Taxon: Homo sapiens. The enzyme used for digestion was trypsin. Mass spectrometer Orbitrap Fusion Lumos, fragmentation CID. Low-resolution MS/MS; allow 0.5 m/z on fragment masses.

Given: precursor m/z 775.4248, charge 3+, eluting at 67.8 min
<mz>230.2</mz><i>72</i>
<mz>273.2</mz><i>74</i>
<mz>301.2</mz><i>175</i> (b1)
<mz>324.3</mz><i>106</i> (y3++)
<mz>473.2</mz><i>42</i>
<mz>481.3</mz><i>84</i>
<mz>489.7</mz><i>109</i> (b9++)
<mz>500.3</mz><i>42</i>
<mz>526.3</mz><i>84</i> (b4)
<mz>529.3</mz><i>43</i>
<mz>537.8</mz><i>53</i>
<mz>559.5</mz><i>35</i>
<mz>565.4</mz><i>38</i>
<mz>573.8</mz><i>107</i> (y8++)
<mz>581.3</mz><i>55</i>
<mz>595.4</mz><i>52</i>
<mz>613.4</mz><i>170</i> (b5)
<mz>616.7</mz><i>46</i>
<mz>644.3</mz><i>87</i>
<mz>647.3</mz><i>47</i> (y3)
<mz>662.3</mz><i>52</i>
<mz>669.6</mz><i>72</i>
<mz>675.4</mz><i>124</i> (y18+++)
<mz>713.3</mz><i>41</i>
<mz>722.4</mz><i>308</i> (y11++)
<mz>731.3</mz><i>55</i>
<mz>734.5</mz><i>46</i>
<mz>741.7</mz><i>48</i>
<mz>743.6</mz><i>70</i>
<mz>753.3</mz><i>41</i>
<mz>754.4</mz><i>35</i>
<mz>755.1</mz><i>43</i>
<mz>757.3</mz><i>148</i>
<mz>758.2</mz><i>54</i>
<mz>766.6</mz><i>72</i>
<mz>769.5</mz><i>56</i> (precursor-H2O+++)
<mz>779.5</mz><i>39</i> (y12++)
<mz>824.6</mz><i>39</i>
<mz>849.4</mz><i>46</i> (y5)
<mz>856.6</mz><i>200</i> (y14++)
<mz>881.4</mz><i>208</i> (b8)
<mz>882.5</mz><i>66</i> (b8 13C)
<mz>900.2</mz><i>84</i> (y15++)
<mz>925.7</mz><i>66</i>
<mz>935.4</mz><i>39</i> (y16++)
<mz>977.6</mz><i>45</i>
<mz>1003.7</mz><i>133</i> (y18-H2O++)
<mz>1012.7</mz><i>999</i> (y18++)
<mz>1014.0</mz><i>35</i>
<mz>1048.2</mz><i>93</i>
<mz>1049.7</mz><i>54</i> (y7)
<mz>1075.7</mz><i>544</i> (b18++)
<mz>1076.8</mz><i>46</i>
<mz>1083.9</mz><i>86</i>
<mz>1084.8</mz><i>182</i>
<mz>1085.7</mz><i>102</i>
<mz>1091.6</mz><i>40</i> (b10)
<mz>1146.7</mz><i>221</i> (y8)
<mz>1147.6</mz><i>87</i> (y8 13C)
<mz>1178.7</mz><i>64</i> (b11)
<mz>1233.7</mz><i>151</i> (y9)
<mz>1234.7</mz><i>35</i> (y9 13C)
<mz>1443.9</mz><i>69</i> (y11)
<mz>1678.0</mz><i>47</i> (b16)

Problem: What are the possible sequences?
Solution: [+229.1629]-APGASPGNPLSPSLSDK[+229.1629]DR
P(correct): 99%

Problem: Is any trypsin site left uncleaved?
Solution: 1 altogether: after K17.

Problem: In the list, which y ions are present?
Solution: y3, y5, y7, y8, y9, y11, y12, y14, y15, y16 and y18.

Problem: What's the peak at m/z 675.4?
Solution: m/z: 675.4 | Ion: y18+++ | Description: the last 18 residues (PGASPGNPLSPSLSDKDR), charge 3+